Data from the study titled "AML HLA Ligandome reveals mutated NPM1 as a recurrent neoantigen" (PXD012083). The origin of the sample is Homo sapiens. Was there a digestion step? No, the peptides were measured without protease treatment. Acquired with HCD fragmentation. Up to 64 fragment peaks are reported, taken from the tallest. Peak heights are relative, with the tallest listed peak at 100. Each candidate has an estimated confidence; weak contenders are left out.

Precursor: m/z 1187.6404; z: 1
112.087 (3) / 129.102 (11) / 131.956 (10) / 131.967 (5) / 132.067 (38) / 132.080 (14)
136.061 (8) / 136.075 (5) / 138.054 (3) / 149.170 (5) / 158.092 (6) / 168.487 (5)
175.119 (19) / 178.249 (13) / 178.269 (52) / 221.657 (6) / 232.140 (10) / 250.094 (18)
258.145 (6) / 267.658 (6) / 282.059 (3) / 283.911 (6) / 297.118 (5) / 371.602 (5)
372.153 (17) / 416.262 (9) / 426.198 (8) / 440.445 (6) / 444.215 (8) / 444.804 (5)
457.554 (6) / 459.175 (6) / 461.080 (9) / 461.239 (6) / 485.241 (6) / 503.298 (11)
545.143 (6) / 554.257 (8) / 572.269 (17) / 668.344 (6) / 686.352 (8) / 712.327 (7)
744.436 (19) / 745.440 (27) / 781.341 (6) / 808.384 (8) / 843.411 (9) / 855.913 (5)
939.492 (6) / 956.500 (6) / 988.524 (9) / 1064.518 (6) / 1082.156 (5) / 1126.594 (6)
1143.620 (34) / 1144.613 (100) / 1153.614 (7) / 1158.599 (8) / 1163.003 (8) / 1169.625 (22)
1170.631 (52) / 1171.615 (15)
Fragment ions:
* 175.119 = y1 +R
* 232.140 = y2 +G
* 416.262 = y4 +AI
* 503.298 = y5 +S
* 744.436 = y7 +QI
* 258.145 = b3 +TVG
* 444.215 = b5 +GE
* 572.269 = b6 +Q
* 843.411 = b9 +ISA
* 956.500 = b10 +I
* 554.257 = b6-H2O
* 939.492 = b10-NH3
* 1169.625 = prec-H2O
* 1170.631 = prec-NH3
* 372.153 = int(GGEQ)
* 112.087 = R-NH3 immonium
Likeliest peptide: TVGGEQISAIGR [almost certain, 99%]
Mods: none; Theoretical neutral mass: 1186.6306 Da; Precursor mass error: +2.1 ppm; Cleavages seen: 8 of 11; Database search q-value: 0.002; Protein: D-aminoacyl-tRNA deacylase 1 (DTD1, Q8TEA8); Protein positions: 14-25; Taxon: Homo sapiens; Precursor neutral mass: 1186.633 Da; Order not fixed by the main ion series: T1-G3, G4-E5